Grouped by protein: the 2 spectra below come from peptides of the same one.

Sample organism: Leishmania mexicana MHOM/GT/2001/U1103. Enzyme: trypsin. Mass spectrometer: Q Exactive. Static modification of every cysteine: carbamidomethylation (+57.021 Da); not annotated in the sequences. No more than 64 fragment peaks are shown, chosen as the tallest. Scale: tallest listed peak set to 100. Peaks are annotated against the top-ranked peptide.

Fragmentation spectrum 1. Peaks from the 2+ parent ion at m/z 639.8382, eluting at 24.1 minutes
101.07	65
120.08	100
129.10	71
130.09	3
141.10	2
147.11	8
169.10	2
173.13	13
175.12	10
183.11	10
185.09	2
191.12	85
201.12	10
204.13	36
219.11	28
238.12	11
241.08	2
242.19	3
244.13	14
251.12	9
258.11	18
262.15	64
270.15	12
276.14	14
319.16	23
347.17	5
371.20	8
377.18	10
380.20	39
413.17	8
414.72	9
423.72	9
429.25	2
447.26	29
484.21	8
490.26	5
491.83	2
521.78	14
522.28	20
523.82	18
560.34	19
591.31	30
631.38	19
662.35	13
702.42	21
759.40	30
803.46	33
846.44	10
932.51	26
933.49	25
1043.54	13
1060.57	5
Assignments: y1 +K (147.11); y2 +G (204.13); y3 +D (319.16); y4 +K (447.26); y5 +L (560.34); y6 +A (631.38); y7 +A (702.42); y8 +T (803.46); y9 +E (932.51); y10 +Q (1060.57); b2 +AF (219.11); b3 +Q (347.17); y1-H2O (129.10); y1-NH3 (130.09); y4-H2O (429.25); y10-NH3 (1043.54); y10-H2O²⁺ (521.78); a2 (191.12); int(LK) (242.19); int(KD) (244.13); int(QE) (258.11); int(FQ) (276.14); Imm-Q (101.07); Imm-F (120.08)
Candidate peptides:
  AFQETAALKDGK: 0.99

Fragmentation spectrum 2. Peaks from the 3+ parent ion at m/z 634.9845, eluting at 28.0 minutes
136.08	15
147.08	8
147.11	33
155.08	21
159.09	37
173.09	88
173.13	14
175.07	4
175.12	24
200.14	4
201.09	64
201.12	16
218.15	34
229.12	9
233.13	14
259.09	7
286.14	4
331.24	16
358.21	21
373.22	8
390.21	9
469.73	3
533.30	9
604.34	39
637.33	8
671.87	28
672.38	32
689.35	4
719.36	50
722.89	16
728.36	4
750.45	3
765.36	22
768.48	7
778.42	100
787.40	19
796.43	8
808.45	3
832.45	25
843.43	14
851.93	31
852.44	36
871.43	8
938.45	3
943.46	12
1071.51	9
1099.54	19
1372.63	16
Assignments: y1 +K (147.11); y2 +A (218.15); y3 +L (331.24); y5 +SD (533.30); y6 +A (604.34); y7 +D (719.36); y8 +L (832.45); y13²⁺ (722.89); y15²⁺ +EE (851.93); b2 +AE (201.09); b6 (728.36); b8 +QS (943.46); b9 +Q (1071.51); y2-H2O (200.14); y2-NH3 (201.12); a2 (173.09); int(LD) (229.12); int(EE) (259.09); y15²⁺+i (852.44)
Candidate peptides:
  AEEELRQSQLDASDLAK: 0.99

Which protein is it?
Paraflagellar rod protein 2C (LMXM_16_1430, E9AQV6).

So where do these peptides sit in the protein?
AEEELRQSQLDASDLAK (228-244), AFQETAALKDGK (344-355).

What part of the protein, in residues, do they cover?
They cover 29 of 668 residues (4%).